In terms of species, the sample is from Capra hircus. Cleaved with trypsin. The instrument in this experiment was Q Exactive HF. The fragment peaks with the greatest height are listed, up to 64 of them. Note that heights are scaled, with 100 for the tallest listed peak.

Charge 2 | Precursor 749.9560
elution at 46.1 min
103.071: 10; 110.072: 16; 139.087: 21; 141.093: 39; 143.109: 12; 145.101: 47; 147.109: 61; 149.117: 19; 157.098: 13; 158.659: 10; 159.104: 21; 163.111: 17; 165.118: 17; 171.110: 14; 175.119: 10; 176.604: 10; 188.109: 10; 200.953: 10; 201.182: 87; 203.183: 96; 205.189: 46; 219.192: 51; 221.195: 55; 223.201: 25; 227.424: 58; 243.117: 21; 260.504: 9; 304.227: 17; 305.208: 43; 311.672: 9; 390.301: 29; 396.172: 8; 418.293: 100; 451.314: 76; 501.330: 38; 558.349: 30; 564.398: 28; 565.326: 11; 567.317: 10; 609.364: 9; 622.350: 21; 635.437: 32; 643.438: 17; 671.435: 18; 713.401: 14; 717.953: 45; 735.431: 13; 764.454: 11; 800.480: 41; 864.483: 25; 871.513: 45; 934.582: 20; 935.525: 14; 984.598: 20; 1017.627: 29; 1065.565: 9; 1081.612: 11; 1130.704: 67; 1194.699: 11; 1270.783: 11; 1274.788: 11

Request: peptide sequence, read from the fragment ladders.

In neutral form, the 2+ precursor at m/z 749.9560 has a mass of 1497.897 Da.

For the y series, read from the C-terminus and start from water plus a proton (19.018):
y1 451.314: +432.296 = K(+304.21)
y2 564.398: +113.084 = L/I
y3 635.437: +71.039 = A
y? 934.582: +299.145 = possibly L/I + W (order not shown)
y? 1081.612: +147.030 = M(+15.99)
Subtract the last y ion from the whole peptide (MH+): 417.29 = L/I with the terminal +304.21

b series, read from the N-terminus, beginning at a proton (1.007):
b1 418.293: +417.286 = L/I with the terminal +304.21
b2 565.326: +147.033 = M(+15.99)
b3 622.350: +57.024 = G
b4 735.431: +113.081 = L/I
b5 864.483: +129.052 = E
Gap between the last b ion and the whole peptide (MH+, less water): 616.41 = an unassigned stretch

Peptide matched to the spectrum: (itraq8)-LM(ox)GLEALK(itraq8), computed mass 1497.905 Da. The steps do not tell L from I, so the letters chosen there are not shown by the ladders.

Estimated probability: 99%
Fragment annotation: 451.314 (y1); 564.398 (y2); 635.437 (y3); 934.582 (y6); 1081.612 (y7); 418.293 (b1); 565.326 (b2); 622.350 (b3); 735.431 (b4); 864.483 (b5); 501.330 (b2-CH4SO); 558.349 (b3-CH4SO); 671.435 (b4-CH4SO); 800.480 (b5-CH4SO); 871.513 (b6-CH4SO); 984.598 (b7-CH4SO); 390.301 (a1); 717.953 (precursor-CH4SO++); 305.208 (tag ion)